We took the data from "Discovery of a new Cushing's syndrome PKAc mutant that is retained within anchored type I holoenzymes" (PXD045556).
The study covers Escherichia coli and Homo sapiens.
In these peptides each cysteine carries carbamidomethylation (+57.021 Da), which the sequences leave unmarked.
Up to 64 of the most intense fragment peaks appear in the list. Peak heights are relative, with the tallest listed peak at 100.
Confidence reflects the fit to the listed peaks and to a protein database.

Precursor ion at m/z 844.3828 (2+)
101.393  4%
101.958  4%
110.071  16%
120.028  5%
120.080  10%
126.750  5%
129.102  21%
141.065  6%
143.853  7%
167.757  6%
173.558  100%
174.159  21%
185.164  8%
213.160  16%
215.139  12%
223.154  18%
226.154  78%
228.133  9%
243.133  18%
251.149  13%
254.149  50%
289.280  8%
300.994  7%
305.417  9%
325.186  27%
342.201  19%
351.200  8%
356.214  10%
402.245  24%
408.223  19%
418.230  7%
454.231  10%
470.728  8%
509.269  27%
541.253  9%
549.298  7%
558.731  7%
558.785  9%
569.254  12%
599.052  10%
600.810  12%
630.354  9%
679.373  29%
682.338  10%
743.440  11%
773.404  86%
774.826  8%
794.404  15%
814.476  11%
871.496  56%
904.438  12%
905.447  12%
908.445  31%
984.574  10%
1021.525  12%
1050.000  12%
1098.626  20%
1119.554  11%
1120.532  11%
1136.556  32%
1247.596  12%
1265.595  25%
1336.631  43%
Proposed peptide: GT(ph)IAEDLNDGLTGGFK (0.99)
Modified residues: phosphorylation on T2; Calculated mass: 1686.7502 Da; Precursor mass error: +0.5 ppm; Matched intensity: 35%; Neutral mass: 1686.751 Da
Peak identities:
120.08  Imm-F
129.10  y1-H2O
141.07  b2-H3PO4
254.15  b3-H3PO4
325.19  b4-H3PO4
351.20  y3
408.22  y4
454.23  b5-H3PO4
509.27  y5
569.25  b6-H3PO4
679.37  y7
682.34  b7-H3PO4
794.40  y8
908.45  y9
1021.53  y10
1136.56  y11
1247.60  y12-H2O
1265.60  y12
1336.63  y13